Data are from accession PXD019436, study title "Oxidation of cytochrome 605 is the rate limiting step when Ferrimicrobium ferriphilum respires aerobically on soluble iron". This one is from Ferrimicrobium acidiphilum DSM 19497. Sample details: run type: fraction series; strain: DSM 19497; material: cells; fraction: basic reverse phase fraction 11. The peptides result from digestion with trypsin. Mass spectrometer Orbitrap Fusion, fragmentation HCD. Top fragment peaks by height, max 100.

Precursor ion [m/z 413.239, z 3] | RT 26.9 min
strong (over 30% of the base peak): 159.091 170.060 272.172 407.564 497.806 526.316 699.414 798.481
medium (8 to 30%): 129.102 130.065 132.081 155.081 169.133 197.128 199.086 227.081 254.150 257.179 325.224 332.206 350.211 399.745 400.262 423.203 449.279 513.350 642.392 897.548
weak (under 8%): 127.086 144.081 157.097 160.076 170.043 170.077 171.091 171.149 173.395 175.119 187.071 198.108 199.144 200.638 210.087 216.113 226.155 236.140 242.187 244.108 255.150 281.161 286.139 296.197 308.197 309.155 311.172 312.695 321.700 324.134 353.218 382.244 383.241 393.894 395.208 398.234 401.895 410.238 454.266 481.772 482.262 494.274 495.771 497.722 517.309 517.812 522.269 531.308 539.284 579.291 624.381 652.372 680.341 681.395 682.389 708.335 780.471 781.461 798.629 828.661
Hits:
1) WGPVVGEIKPR (confidence 0.99)
PTMs: none; Monoisotopic mass: 1236.6979 Da; Backbone bonds with an ion: 10 of 10; From protein: Large ribosomal subunit assembly factor BipA (typA, A0A0D8FY38); Residues: 472-482; Organism: Ferrimicrobium acidiphilum; Precursor neutral mass: 1236.695 Da; Order not fixed by the main ion series: none
Annotation: int. GP-CO at 127.086, int. VG-CO at 129.102, int. GP at 155.081, int. VG at 157.097, immonium W at 159.091, int. PV-CO at 169.133, int. VV-CO at 171.149, y1 at 175.119, int. GE at 187.071, int. PV at 197.128, int. VV at 199.144, y3²⁺ at 200.638, a2 at 216.113, int. KP at 226.155, int. IK at 242.187, b2 at 244.108, int. GPV at 254.150, y4²⁺ at 257.179, y2 at 272.172, int. VGE at 286.139, int. PVV at 296.197, y5-H2O²⁺ at 312.695, y5²⁺ at 321.700, y9³⁺ at 332.206, y6²⁺ at 350.211, int. GPVV at 353.218, y3-NH3 at 383.241, y7²⁺ at 399.745, p-NH3³⁺ at 407.564, y8²⁺ at 449.279, int. PVVGE at 482.262, y9²⁺ at 497.806, y4 at 513.350, y10-H2O²⁺ at 517.309, y10²⁺ at 526.316, y5-H2O at 624.381, y5 at 642.392, y6-NH3 at 682.389, y6 at 699.414, y7-H2O at 780.471, y7-NH3 at 781.461, y7 at 798.481, y8 at 897.548